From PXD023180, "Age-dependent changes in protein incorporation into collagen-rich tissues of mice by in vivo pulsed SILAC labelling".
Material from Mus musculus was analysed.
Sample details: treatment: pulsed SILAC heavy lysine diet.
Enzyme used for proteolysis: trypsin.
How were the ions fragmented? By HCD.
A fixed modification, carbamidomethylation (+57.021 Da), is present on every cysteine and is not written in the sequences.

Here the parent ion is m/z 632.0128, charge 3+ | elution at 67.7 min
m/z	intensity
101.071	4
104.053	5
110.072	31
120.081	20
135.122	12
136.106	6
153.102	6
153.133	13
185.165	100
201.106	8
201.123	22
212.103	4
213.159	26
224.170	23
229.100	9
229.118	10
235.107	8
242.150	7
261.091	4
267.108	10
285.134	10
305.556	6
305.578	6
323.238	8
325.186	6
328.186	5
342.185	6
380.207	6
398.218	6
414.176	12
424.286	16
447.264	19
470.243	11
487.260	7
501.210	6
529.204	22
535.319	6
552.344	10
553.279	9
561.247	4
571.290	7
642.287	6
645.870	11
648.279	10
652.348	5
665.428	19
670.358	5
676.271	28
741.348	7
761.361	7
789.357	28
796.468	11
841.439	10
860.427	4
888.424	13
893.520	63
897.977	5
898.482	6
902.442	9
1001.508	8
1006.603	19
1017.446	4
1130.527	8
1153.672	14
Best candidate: VLDFEHFLPMLQTVAK[Label:13C(6)] (99%)
Chemical formula: C83[13C]6H138N20O23S
Theoretical neutral mass: 1893.0166 Da
Mass error: -0.0 ppm
Bond coverage: 14 of 15
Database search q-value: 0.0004
Species: Mus musculus
Residues whose order the peaks leave open: F4-E5
Peak annotations:
- 185.165: a2
- 893.520: y8
- 110.072: Imm-H
- 213.159: b2
- 224.170: y2
- 201.123: int TV
- 529.204: int DFEH
- 120.081: Imm-F
- 665.428: y6
- 1006.603: y9
- 447.264: y8^2+
- 424.286: y4
- 1153.672: y10
- 153.133: y1
- 888.424: b7
- 135.122: y1-18
- 414.176: int FEH
- 645.870: y11^2+
- 796.468: y7
- 470.243: int PMLQ
- 841.439: y14^2+
- 552.344: y5
- 229.118: int LD
- 285.134: int HF
- 267.108: int EH
- 229.100: int PM
- 323.238: y3
- 201.106: int PM-28
- 1001.508: b8
- 571.290: int PMLQT
- 242.150: int LQ
- 398.218: int HFL
- 898.482: y15^2+ iso1
- 136.106: y1-17
- 342.185: int LPM
- 535.319: y5-17
- 104.053: Imm-M
- 328.186: b3
- 897.977: y15^2+
- 670.358: int PMLQTV
- 101.071: Imm-Q
- 860.427: a7
- 561.247: int FEHF